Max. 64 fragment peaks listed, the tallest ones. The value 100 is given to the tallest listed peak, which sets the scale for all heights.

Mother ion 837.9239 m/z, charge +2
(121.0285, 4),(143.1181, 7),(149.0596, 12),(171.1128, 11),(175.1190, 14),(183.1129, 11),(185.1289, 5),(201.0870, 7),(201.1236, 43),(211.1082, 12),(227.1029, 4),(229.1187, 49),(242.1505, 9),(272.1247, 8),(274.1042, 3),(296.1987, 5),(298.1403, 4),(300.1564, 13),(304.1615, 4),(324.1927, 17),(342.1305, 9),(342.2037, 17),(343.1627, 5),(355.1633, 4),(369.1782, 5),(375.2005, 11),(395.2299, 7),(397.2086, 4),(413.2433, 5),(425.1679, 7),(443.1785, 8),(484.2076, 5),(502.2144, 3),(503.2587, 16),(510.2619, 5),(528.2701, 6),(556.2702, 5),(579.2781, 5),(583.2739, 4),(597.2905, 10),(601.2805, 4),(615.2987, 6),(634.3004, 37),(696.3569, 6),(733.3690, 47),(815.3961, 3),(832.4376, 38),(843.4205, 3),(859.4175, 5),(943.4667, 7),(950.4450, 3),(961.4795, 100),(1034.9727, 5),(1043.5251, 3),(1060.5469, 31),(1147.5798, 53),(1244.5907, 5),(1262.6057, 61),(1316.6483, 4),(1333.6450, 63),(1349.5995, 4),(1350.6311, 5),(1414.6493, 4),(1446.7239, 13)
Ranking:
1. EVIADSVEVVMQAER | 99%
Mods: none
Molecular formula: C70H119N19O26S
Precursor error: +2.3 ppm
Backbone bonds with an ion: 13 of 14
Stretches of unproven order: E1-V2
Labelled peaks:
* 175.1190 = y1+
* 304.1615 = y2+
* 375.2005 = y3+
* 503.2587 = y4+
* 634.3004 = y5+
* 733.3690 = y6+
* 832.4376 = y7+
* 961.4795 = y8+
* 1060.5469 = y9+
* 1147.5798 = y10+
* 1262.6057 = y11+
* 1333.6450 = y12+
* 1446.7239 = y13+
* 229.1187 = b2+
* 342.2037 = b3+
* 413.2433 = b4+
* 528.2701 = b5+
* 615.2987 = b6+
* 843.4205 = b8+
* 943.4667 = y8-H2O+
* 1043.5251 = y9-NH3+
* 1244.5907 = y11-H2O+
* 211.1082 = b2-H2O+
* 324.1927 = b3-H2O+
* 395.2299 = b4-H2O+
* 510.2619 = b5-H2O+
* 597.2905 = b6-H2O+
* 696.3569 = b7-H2O+
* 201.1236 = a2+
* 185.1289 = internal-IA
* 201.0870 = internal-AE
* 274.1042 = internal-ADS
* 300.1564 = internal-IAD

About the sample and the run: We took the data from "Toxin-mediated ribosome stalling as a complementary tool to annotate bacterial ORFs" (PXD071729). The sample derives from Mycobacterium tuberculosis H37Rv. Digestion enzyme: trypsin. Which instrument? Orbitrap Eclipse.